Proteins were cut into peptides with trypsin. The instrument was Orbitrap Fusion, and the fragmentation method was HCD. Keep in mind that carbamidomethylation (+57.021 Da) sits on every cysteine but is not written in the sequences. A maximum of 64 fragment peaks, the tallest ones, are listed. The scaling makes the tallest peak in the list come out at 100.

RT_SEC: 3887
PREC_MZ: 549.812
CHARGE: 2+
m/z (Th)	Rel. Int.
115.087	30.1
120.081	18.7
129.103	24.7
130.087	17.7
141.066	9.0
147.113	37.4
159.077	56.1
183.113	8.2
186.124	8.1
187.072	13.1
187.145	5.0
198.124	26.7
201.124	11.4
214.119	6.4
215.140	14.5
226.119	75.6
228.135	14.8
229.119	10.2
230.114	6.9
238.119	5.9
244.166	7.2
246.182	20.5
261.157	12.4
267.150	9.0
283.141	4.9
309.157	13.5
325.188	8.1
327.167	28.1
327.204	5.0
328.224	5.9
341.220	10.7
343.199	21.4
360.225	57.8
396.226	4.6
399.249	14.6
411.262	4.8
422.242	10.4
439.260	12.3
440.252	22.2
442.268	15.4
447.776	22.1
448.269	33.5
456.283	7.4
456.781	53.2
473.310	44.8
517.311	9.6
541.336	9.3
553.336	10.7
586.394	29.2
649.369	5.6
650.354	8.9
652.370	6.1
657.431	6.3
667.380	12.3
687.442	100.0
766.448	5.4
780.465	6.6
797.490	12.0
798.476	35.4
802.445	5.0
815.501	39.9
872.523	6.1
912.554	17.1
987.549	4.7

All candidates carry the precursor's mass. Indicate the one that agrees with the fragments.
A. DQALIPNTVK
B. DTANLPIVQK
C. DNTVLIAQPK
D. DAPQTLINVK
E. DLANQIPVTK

Answer: D
Matches among the b and y ions: 2 for A, 1 for B, 2 for C, 10 for D and 2 for E.

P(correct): 0.99
Peak identities: 687.442 (y6), 226.119 (internal PQ), 360.225 (y3), 159.077 (a2), 456.781 (y8^2), 473.310 (y4), 815.501 (y7), 147.113 (y1), 798.476 (y7-17), 448.269 (y8-17^2), 586.394 (y5), 327.167 (internal PQT), 198.124 (internal PQ-28), 129.103 (y1-18), 440.252 (internal PQTL), 447.776 (y8-18^2), 343.199 (y3-17), 246.182 (y2), 130.087 (y1-17), 912.554 (y8), 442.268 (internal TLIN), 228.135 (internal IN), 399.249 (y7-18^2), 215.140 (internal TL), 309.157 (internal PQT-18), 187.072 (b2), 667.380 (internal PQTLIN), 797.490 (y7-18), 341.220 (internal LIN), 553.336 (internal PQTLI), 186.124 (internal NV-28), 456.283 (y4-17), 230.114 (internal QT), 214.119 (internal NV), 328.224 (internal TLI), 327.204 (internal INV), 187.145 (internal TL-28)